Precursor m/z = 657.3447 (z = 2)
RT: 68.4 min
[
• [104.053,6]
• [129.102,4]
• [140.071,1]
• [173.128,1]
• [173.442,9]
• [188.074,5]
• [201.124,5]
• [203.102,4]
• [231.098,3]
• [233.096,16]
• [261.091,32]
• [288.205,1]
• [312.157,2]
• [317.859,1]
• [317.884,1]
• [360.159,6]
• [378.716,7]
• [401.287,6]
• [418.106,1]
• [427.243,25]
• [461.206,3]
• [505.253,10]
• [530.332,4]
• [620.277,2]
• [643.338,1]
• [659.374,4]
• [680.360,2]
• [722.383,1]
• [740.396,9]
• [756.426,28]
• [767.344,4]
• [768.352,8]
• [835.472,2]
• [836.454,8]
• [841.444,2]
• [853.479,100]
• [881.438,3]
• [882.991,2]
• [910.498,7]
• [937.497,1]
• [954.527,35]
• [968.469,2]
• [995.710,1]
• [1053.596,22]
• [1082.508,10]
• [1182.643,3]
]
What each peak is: 288.205 = y2; 401.287 = y3; 530.332 = y4; 659.374 = y5; 756.426 = y6; 378.716 = y6 2+; 853.479 = y7; 427.243 = y7 2+; 954.527 = y8; 1053.596 = y9; 1182.643 = y10; 261.091 = b2; 360.159 = b3; 461.206 = b4; 835.472 = y7-H2O; 836.454 = y7-NH3; 937.497 = y8-NH3; 233.096 = a2; 173.128 = internal-VT-CO; 201.124 = internal-VT; 722.383 = internal-PPEELR; 104.053 = immonium M
Best candidate: MEVTPPEELRL (very strong, 99%)
Molecular formula: C57H96N14O19S
Matched intensity: 77%
Bond coverage: 9 of 10
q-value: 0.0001
Order not shown by the fragments: R10-L11

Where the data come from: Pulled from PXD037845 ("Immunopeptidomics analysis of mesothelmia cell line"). The sample was obtained from Homo sapiens. Undigested sample; no protease applied. These spectra were measured on Orbitrap Fusion.